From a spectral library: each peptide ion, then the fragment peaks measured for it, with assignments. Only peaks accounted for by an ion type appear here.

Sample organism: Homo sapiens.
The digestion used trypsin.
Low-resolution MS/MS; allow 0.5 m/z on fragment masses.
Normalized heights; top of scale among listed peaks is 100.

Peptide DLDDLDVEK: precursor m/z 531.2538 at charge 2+
201.01 25.9 a2
228.97 18.2 b2
276.13 2.9 y2
326.05 1.5 b3-H2O
344.14 5.0 b3
375.24 2.3 y3
441.14 1.1 b4-H2O
459.07 3.9 b4
490.23 9.8 y4
522.35 25.8 p-H2O²⁺
554.16 2.2 b5-H2O
572.15 5.1 b5
603.31 7.0 y5
718.34 14.9 y6
786.22 2.9 b7
815.34 1.2 y7-H2O
833.31 100.0 y7
834.33 4.5 y7 M+1
915.22 5.3 b8
Reliability: confident

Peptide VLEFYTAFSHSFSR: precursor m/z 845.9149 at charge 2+
409.28 5.0 y3
496.34 27.1 y4
602.04 9.6 y10²⁺
633.34 40.9 y5
666.68 8.2 y11-H2O²⁺ or y11-NH3²⁺
675.73 54.6 y11²⁺
720.38 75.3 y6
725.38 5.7 a6
735.24 8.5 b6-H2O
740.12 53.3 y12²⁺
796.85 13.8 y13²⁺
806.37 19.8 b7-H2O
824.38 4.5 b7
867.38 81.6 y7
938.40 64.0 y8
971.35 6.7 b8
1021.57 4.5 y9-H2O
1039.51 100.0 y9
1177.41 11.7 b10-H2O
1195.49 11.8 b10
1202.54 50.1 y10
1282.37 9.6 b11
1349.44 6.4 y11
1429.43 7.3 b12
1460.47 5.3 y12-H2O
Reliability: confident